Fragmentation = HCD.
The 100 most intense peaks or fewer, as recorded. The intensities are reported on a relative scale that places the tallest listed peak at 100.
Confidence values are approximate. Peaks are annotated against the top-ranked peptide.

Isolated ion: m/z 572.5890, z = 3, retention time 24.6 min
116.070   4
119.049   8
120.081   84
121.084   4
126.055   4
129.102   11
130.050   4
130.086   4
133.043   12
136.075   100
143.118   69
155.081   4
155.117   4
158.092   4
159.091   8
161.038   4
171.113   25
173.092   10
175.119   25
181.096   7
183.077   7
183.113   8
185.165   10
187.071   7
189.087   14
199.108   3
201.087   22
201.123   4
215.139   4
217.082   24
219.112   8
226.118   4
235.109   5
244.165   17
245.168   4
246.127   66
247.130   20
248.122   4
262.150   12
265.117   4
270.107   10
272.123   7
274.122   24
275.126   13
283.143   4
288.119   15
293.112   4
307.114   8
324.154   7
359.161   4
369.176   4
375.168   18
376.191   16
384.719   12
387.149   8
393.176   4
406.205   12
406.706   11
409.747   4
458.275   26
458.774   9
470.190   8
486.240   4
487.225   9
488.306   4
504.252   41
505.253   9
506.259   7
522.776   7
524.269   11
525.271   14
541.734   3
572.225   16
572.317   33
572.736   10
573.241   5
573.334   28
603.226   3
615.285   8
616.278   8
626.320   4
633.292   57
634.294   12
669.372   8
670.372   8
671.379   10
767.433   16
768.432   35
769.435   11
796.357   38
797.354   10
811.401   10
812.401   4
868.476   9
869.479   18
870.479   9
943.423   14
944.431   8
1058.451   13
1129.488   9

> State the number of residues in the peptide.
15 residues.

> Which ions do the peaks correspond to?
120.081: immonium F; 121.084: immonium F 13C; 136.075: immonium Y; 143.118: a2; 158.092: y1-NH3; 171.113: b2; 173.092: int(EA-CO); 175.119: y1; 183.077: int(EA-H2O); 187.071: int(AD); 189.087: int(SE-CO); 201.087: int(EA); 217.082: int(SE); 262.150: y2; 265.117: int(YE-CO); 270.107: int(SEA-H2O); 272.123: int(AEA); 288.119: int(SEA); 293.112: int(YE); 369.176: b4-H2O; 376.191: y3; 387.149: int(AEAD); 486.240: y4-H2O; 487.225: y4-NH3; 504.252: y4; 505.253: y4 13C; 615.285: y5-H2O; 633.292: y5; 634.294: y5 13C; 796.357: y6; 797.354: y6 13C; 943.423: y7; 944.431: y7 13C; 1058.451: y8; 1129.488: y9

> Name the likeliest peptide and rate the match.
AVSEAEADFYEQNSR
ID confidence: very strong, 99%
Close rivals: none

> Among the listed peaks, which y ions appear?
y1, y2, y3, y4, y5, y6, y7, y8 and y9.